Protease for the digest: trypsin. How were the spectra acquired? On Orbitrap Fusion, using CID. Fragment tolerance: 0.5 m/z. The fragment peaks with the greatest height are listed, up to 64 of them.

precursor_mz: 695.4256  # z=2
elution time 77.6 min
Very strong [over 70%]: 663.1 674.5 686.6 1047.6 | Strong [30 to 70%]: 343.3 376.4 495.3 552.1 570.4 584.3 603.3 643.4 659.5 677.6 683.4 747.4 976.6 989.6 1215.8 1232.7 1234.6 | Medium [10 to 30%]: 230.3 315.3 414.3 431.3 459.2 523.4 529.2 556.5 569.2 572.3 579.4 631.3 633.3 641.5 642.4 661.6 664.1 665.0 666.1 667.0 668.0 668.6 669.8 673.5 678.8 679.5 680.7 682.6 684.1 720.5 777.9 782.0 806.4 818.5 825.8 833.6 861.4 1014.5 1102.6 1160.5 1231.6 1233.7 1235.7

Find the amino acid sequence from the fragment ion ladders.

The 2+ precursor at m/z 695.4256 corresponds to a neutral mass of 1388.837 Da.

The y series is read from the C-terminus and starts from water plus a proton (19.018):
y ion 529.2: +510.2 = a stretch of undetermined residues
y ion 643.4: +114.2 = N
y ion 806.4: +163.0 = Y
y ion 976.6: +170.2 = a gap, perhaps A + V, or G + L/I
y ion 1047.6: +71.0 = A
From the final y ion to the whole peptide (MH+): 342.2 = L/I with the terminal +229.16

With a proton (1.007) as the starting point, the b ladder from the N-terminus reads:
b1 343.3: +342.3 = L/I with the terminal +229.16
b2 414.3: +71.0 = A
b ion 584.3: +170.0 = a gap, perhaps A + V, or G + L/I
b ion 747.4: +163.1 = Y
b ion 861.4: +114.0 = N
b ion 989.6: +128.2 = Q
b ion 1102.6: +113.0 = L/I
b ion 1215.8: +113.2 = L/I
Last b ion to whole peptide (MH+, less water): 156.0 = R

Together the steps give [+229.1629]-LA(170.0 Da)YNQLLR, with each open stretch written as its mass. I and L are not distinguished.

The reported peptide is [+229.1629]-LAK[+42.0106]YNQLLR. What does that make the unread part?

K[+42.0106] accounts for the 170.0 gap (calc. 170.106).
The whole peptide comes to 1388.834 Da, against 1388.837 measured.

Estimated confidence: 0.99
Peak labels: 686.6 prec-18^2+ | 1047.6 y8 | 584.3 b3 | 495.3 b6^2+ | 643.4 y5 | 976.6 y7 | 747.4 b4 | 1215.8 b8 | 989.6 b6 | 343.3 b1 | 806.4 y6 | 1102.6 b7 | 414.3 b2 | 861.4 b5 | 315.3 a1 | 529.2 y4 | 431.3 b5^2+ | 556.5 a3